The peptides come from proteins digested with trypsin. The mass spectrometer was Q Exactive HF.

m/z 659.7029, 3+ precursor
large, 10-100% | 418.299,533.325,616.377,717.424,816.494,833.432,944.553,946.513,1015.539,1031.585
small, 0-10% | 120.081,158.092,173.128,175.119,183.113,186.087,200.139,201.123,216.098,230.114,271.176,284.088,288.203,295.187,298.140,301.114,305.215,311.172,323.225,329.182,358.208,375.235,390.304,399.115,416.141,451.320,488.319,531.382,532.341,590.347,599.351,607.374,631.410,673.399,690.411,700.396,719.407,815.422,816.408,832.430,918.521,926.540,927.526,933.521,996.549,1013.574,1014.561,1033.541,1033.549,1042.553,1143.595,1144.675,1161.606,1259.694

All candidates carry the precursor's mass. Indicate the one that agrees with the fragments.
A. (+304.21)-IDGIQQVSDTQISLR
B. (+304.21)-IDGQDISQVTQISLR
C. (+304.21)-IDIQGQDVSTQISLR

Choose B, (+304.21)-IDGQDISQVTQISLR.

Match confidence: almost certain
Interpreted peaks:
833.432 b5+
717.424 y6+
1031.585 y9+
816.494 y7+
418.299 b1+
533.325 b2+
944.553 y8+
616.377 y5+
946.513 b6+
1015.539 b7-H2O+
375.235 y3+
488.319 y4+
175.119 y1+
590.347 b3+
201.123 internal-IS
216.098 internal-SQ
927.526 y8-NH3+
1014.561 y9-NH3+
700.396 b4-H2O+
926.540 y8-H2O+
230.114 internal-TQ
816.408 b5-NH3+
815.422 b5-H2O+
1033.549 b7+
390.304 a1+
305.215 cleaved tag
1161.606 b8+
918.521 a6+
288.203 y2+
1144.675 y10+
311.172 internal-ISQ-H2O
301.114 internal-DGQ
358.208 y3-NH3+
1143.595 b8-H2O+
1013.574 y9-H2O+
173.128 internal-IS-CO
1259.694 y11+
183.113 internal-IS-H2O
599.351 y5-NH3+
186.087 internal-GQ
416.141 internal-DGQD
271.176 y2-NH3+
329.182 internal-ISQ
158.092 y1-NH3+